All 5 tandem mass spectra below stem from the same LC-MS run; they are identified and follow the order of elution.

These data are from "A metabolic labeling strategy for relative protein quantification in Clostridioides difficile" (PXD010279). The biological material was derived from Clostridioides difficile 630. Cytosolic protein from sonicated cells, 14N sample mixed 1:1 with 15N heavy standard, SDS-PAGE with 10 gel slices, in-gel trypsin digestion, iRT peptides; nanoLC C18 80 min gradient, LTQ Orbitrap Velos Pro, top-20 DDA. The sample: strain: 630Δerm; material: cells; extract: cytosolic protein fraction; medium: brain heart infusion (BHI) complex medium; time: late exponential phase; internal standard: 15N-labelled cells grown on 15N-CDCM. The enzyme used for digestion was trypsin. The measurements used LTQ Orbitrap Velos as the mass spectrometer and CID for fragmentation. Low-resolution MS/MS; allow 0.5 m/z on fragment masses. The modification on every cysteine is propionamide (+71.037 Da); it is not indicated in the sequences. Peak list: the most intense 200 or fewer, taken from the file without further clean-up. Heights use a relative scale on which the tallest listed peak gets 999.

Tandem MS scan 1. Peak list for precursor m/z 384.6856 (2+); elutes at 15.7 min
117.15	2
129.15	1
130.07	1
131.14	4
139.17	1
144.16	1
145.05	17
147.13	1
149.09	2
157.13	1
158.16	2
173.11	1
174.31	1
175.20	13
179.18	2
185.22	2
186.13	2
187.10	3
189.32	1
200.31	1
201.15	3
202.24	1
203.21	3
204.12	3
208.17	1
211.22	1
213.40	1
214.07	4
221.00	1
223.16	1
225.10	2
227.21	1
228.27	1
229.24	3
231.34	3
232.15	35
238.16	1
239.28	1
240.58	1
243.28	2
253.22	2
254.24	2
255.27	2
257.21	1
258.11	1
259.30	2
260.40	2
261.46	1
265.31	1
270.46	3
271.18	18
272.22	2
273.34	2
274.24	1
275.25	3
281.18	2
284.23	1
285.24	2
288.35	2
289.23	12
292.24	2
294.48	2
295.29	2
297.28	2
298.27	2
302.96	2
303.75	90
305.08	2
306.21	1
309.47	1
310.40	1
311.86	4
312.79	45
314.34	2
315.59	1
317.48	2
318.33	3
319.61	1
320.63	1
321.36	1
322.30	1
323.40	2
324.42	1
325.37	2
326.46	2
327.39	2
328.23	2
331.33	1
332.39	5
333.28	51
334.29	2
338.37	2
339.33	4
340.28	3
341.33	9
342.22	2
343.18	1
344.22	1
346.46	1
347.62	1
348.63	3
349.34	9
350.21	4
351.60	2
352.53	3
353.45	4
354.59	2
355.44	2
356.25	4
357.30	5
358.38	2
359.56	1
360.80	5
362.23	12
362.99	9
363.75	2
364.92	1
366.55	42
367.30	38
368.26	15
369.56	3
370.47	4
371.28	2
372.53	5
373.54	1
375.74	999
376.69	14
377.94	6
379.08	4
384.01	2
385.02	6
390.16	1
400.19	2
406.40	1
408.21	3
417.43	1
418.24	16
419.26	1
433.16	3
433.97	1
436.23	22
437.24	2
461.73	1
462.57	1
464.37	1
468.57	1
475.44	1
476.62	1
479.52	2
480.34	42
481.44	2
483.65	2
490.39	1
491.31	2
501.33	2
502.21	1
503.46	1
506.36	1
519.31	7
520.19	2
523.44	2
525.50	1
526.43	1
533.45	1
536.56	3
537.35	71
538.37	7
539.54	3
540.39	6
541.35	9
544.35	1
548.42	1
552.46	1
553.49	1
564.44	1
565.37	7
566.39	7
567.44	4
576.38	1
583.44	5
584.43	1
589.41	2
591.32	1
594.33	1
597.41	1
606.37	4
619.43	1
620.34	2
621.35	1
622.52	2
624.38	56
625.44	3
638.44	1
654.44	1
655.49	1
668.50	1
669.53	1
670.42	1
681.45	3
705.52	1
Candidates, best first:
1. SGSGFTGR - 0.99
Molecular formula: C31H49N11O12 | Matched intensity: 65% | Order not shown by the fragments: S1-G2, S3-G4, T6-R8
Ion assignments: 333.28 y3 | 480.34 y4 | 624.38 y6 | 312.79 y6²⁺ | 436.23 b5 | 303.75 y6-H2O²⁺ | 375.74 parent-H2O²⁺ | 437.24 b5+i | 481.44 y4+i | 625.44 y6+i

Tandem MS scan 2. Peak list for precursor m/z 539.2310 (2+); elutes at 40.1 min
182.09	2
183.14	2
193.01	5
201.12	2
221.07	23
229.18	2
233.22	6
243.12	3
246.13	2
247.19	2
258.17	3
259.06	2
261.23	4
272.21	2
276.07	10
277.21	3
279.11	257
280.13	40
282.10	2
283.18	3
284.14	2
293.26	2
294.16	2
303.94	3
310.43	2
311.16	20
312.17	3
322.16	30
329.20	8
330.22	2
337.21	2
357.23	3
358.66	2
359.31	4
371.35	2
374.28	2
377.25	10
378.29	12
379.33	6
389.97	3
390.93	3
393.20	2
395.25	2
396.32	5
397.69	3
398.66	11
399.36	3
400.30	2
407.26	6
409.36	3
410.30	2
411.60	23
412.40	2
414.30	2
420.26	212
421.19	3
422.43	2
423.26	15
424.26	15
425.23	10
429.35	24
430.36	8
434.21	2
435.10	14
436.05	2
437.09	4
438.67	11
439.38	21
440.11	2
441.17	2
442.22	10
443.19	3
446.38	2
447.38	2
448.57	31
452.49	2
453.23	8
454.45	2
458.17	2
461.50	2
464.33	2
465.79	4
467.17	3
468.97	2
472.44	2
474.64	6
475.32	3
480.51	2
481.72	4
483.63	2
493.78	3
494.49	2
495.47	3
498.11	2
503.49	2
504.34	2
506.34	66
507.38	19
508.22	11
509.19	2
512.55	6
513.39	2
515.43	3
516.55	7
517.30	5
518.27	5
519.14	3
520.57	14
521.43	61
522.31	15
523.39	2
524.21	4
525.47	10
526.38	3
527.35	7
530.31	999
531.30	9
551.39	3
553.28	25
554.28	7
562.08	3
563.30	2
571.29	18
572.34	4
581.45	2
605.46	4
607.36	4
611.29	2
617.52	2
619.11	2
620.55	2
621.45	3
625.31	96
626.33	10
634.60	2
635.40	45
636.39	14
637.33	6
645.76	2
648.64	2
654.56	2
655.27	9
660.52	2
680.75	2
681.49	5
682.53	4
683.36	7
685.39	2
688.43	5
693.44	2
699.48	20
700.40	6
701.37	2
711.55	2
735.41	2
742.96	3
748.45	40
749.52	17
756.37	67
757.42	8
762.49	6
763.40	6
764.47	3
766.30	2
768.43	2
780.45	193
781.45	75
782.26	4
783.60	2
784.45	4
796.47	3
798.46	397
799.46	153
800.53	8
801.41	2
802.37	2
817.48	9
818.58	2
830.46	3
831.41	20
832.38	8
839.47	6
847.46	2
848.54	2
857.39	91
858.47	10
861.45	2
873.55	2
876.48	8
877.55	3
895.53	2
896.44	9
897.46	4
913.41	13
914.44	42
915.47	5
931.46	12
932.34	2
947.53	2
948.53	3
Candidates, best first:
1. YGTMSDFEK - 0.99
Molecular formula: C47H68N10O17S | Matched intensity: 42% | Order not shown by the fragments: S5-K9
Ion assignments: 625.31 y5 | 756.37 y6 | 857.39 y7 | 429.35 y7²⁺ | 914.44 y8 | 221.07 b2 | 322.16 b3 | 420.26 y7-H2O²⁺ | 530.31 parent-H2O²⁺ | 626.33 y5+i | 757.42 y6+i | 858.47 y7+i | 915.47 y8+i

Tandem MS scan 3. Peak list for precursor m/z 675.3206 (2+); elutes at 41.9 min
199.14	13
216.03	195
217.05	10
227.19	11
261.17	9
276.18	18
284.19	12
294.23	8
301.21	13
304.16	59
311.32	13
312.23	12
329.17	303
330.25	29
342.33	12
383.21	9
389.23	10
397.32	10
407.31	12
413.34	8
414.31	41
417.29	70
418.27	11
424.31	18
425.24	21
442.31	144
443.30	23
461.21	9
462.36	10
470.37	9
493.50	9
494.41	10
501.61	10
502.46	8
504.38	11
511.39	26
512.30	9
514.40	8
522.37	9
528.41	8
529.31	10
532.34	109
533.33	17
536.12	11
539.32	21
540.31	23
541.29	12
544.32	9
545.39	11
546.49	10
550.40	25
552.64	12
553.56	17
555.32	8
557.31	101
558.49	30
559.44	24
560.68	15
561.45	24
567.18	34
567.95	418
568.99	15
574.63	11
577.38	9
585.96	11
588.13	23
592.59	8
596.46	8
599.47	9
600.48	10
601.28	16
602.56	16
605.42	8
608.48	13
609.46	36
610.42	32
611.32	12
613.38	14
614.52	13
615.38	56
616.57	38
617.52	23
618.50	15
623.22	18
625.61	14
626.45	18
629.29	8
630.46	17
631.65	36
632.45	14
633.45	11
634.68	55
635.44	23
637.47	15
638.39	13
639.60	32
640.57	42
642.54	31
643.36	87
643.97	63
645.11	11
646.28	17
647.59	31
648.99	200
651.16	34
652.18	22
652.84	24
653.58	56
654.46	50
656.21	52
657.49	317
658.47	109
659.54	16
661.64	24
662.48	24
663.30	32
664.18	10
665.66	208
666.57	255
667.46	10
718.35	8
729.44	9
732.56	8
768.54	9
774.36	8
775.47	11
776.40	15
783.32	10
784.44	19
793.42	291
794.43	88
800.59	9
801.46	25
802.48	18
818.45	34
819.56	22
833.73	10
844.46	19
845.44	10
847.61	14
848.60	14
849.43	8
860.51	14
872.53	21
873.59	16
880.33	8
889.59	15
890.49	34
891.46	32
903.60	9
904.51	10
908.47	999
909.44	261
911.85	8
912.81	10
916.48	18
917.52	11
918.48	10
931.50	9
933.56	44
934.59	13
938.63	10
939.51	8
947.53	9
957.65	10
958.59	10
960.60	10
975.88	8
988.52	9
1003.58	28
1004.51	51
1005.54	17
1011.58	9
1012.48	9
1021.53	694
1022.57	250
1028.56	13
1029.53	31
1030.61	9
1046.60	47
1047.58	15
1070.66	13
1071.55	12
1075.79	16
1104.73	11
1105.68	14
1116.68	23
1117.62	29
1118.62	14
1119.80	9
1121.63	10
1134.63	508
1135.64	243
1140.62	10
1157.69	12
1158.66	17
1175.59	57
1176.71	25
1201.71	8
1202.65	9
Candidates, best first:
1. SQLLDNM[Oxidation]DLER - 0.99
Molecular formula: C54H92N16O22S | Matched intensity: 64% | Order not shown by the fragments: S1-Q2, N6-M7
Ion assignments: 304.16 y2 | 417.29 y3 | 532.34 y4 | 793.42 y6 | 908.47 y7 | 1021.53 y8 | 511.39 y8²⁺ | 1134.63 y9 | 567.95 y9²⁺ | 216.03 b2 | 329.17 b3 | 442.31 b4 | 557.31 b5 | 818.45 b7 | 933.56 b8 | 1046.60 b9 | 1175.59 b10 | 890.49 y7-H2O | 1003.58 y8-H2O | 1004.51 y8-NH3 | 1116.68 y9-H2O | 1117.62 y9-NH3 | 425.24 b4-NH3 | 539.32 b5-H2O | 540.31 b5-NH3 | 801.46 b7-NH3 | 1029.53 b9-NH3 | 414.31 a4 | 643.36 a6 | 666.57 parent-H2O²⁺ | 418.27 y3+i | 443.30 b4+i | 533.33 y4+i | 558.49 b5+i | 794.43 y6+i | 819.56 b7+i | 909.44 y7+i | 934.59 b8+i | 1005.54 y8-NH3+i | 1022.57 y8+i | 1030.61 b9-NH3+i | 1047.58 b9+i | 1118.62 y9-NH3+i | 1135.64 y9+i | 1176.71 b10+i

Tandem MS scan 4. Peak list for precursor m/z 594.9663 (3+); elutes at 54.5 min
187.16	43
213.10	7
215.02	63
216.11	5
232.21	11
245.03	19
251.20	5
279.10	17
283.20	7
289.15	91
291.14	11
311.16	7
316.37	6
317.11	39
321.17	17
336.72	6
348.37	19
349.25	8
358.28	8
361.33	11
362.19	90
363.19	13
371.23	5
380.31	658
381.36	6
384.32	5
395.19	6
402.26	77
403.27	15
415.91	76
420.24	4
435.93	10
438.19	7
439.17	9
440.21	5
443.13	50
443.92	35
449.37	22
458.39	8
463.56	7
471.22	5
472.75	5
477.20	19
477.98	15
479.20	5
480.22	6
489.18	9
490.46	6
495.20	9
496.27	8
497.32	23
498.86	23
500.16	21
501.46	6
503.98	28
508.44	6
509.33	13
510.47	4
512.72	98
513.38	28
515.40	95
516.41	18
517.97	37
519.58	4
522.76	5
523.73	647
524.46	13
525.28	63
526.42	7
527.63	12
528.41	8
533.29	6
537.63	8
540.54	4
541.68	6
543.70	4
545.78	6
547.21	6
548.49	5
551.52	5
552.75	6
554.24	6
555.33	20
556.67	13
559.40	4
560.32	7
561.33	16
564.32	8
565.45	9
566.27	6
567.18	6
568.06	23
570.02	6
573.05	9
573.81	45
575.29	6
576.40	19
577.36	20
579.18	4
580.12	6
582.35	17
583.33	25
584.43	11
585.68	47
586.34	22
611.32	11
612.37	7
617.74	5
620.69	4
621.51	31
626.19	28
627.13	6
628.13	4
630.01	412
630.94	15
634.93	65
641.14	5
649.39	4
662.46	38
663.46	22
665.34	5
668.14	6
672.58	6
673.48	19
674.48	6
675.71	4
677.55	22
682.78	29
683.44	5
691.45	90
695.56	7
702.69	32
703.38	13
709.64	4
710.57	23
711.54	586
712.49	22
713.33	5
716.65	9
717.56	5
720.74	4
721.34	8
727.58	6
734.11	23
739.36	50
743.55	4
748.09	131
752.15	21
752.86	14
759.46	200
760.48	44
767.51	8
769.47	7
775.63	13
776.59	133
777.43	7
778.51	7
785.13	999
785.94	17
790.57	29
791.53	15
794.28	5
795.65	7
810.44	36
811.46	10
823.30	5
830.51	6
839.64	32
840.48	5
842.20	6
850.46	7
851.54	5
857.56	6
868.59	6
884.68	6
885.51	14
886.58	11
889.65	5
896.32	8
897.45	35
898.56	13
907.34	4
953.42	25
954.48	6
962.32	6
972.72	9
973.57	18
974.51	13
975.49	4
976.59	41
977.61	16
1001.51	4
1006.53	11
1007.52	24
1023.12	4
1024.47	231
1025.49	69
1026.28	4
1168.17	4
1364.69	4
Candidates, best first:
1. DVFYGKENAPM[Oxidation]IIGGR - 0.99
Molecular formula: C79H123N21O24S | Matched intensity: 71% | Order not shown by the fragments: D1-V2, G5-N8, G15-R16
Ion assignments: 289.15 y3 | 402.26 y4 | 515.40 y5 | 662.46 y6 | 759.46 y7 | 380.31 y7²⁺ | 415.91 y8²⁺ | 630.01 y12²⁺ | 711.54 y13²⁺ | 785.13 y14²⁺ | 523.73 y14³⁺ | 215.02 b2 | 362.19 b3 | 525.28 b4 | 953.42 b8 | 1024.47 b9 | 512.72 b9²⁺ | 634.93 b11²⁺ | 691.45 b12²⁺ | 748.09 b13²⁺ | 776.59 b14²⁺ | 187.16 a2 | 363.19 b3+i | 403.27 y4+i | 516.41 y5+i | 526.42 b4+i | 760.48 y7+i | 954.48 b8+i | 1025.49 b9+i

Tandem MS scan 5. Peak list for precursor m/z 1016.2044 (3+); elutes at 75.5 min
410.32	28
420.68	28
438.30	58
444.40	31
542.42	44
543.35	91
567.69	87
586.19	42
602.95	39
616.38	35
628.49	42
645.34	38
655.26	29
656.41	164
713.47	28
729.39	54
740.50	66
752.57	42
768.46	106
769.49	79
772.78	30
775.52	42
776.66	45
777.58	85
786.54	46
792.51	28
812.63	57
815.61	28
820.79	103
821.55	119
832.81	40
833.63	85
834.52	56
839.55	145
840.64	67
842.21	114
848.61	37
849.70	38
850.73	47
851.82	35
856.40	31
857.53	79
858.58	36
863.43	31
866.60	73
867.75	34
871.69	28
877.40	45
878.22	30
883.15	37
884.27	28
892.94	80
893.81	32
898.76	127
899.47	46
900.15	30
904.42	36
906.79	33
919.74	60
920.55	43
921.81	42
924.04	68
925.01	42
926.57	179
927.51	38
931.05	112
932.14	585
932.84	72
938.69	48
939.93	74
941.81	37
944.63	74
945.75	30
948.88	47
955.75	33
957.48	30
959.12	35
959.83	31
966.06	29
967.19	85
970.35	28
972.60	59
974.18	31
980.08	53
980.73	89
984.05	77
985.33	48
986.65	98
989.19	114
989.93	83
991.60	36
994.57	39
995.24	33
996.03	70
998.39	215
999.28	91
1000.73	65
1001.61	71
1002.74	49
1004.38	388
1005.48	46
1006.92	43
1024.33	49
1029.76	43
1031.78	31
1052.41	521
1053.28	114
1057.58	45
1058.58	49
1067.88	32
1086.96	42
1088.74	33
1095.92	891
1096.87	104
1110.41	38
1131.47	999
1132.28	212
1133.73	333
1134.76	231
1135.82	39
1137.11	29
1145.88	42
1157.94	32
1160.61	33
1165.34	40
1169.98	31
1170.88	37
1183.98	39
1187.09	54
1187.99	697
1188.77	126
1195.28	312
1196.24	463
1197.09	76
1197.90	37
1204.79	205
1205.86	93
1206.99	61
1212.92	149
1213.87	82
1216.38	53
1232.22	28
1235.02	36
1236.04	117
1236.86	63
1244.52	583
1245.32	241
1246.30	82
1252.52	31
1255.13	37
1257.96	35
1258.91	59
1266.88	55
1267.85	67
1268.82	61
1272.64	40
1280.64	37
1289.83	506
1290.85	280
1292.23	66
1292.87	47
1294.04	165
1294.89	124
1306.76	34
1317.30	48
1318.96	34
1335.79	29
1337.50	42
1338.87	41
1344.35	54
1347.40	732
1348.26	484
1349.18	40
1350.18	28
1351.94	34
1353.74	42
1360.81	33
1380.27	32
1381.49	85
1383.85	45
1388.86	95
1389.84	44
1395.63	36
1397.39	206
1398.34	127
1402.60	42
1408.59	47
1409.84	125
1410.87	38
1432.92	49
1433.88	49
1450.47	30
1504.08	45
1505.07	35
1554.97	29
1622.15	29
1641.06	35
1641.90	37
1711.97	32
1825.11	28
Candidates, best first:
1. QTGCVLLASGSVQEVADIAPVAHLAAIEGR - 0.99
Molecular formula: C131H220N38O43S | Matched intensity: 31% | Order not shown by the fragments: Q1-C4, V12-A16, D17-I18, P20-L24, A25-R30
Ion assignments: 616.38 y6 | 1133.73 y11 | 567.69 y11²⁺ | 1204.79 y12 | 1432.92 y14 | 1052.41 y21²⁺ | 1095.92 y22²⁺ | 1131.47 y23²⁺ | 1187.99 y24²⁺ | 1244.52 y25²⁺ | 1294.04 y26²⁺ | 786.54 b7 | 944.63 b9 | 1001.61 b10 | 1088.74 b11 | 543.35 b5-NH3 | 656.41 b6-NH3 | 768.46 b7-H2O | 839.55 b8-H2O | 926.57 b9-H2O | 840.64 b8-H2O+i | 945.75 b9+i | 1002.74 b10+i | 1134.76 y11+i | 1205.86 y12+i | 1433.88 y14+i